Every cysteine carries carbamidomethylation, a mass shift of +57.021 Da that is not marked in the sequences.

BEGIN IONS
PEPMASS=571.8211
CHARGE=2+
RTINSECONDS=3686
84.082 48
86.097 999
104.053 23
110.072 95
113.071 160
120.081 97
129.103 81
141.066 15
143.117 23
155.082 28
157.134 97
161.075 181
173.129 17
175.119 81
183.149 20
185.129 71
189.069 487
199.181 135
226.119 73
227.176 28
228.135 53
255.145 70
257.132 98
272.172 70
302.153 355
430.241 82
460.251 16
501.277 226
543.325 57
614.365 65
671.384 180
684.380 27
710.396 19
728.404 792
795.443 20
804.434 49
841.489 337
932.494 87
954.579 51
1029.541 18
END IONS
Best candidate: GMLLGGIAGTPR (0.99)
Theoretical neutral mass: 1141.6278 Da; Mass error: -0.1 ppm; Matched intensity: 81%; Bonds covered: 9 of 11; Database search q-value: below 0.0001
Peak identities:
175.119	y1
272.172	y2
430.241	y4
501.277	y5
614.365	y6
671.384	y7
728.404	y8
841.489	y9
954.579	y10
189.069	b2
302.153	b3
255.145	y2-17
710.396	y8-18
161.075	a2
157.134	internal IA-28
185.129	internal IA
199.181	internal LL-28
227.176	internal LL
228.135	internal LGG
86.097	immonium L/I
104.053	immonium M
Looks chimeric with: LPGAFNPLSAR (2+, m/z 571.82): y5 543.325, y7 804.434, y9 932.494, y10 1029.541

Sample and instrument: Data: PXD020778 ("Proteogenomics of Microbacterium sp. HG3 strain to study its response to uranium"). Derived from Microbacterium sp. Conditions of this sample: strain: HG3. Proteins were subjected to digestion with trypsin. Spectra from Q Exactive HF.